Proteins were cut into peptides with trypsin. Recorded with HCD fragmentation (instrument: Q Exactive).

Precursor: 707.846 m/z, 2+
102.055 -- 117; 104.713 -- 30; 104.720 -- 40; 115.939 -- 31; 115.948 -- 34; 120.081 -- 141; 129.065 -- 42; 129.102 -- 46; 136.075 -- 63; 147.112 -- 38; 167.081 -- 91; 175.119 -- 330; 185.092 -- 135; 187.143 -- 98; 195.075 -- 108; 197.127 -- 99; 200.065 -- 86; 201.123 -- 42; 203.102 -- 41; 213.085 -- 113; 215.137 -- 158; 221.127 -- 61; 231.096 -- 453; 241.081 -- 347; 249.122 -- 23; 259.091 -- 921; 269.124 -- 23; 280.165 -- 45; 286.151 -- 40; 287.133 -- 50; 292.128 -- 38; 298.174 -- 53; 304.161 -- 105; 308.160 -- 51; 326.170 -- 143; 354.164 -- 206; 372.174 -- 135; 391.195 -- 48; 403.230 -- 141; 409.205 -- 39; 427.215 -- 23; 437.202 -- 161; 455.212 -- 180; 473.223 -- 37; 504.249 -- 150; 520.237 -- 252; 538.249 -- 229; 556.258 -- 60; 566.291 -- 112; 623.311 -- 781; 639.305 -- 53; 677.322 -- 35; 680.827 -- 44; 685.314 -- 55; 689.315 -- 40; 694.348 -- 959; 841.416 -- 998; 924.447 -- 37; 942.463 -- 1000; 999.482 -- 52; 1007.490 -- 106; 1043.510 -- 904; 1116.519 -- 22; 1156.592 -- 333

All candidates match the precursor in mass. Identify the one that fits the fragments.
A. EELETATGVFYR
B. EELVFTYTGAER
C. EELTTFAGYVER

Candidate C: EELTTFAGYVER. Ion matches (b and y): 5 for A, 6 for B and 13 for C.

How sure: 99%
Matched peaks: 942.463 = y8 | 841.416 = y7 | 694.348 = y6 | 259.091 = b2 | 1043.510 = y9 | 623.311 = y5 | 231.096 = a2 | 241.081 = b2-H2O | 1156.592 = y10 | 175.119 = y1 | 354.164 = b3-H2O | 455.212 = b4-H2O | 215.137 = internal LT | 120.081 = Imm-F | 403.230 = y3 | 185.092 = internal TT-H2O | 372.174 = b3 | 102.055 = a1 | 566.291 = y4 | 304.161 = y2 | 197.127 = internal LT-H2O | 187.143 = internal LT-CO | 136.075 = Imm-Y | 221.127 = internal TF-CO | 556.258 = b5-H2O | 287.133 = y2-NH3 | 391.195 = internal AGYV | 129.065 = internal AG | 203.102 = internal TT | 286.151 = y2-H2O | 292.128 = internal AGY | 473.223 = b4 | 924.447 = y8-H2O | 677.322 = y6-NH3 | 249.122 = internal TF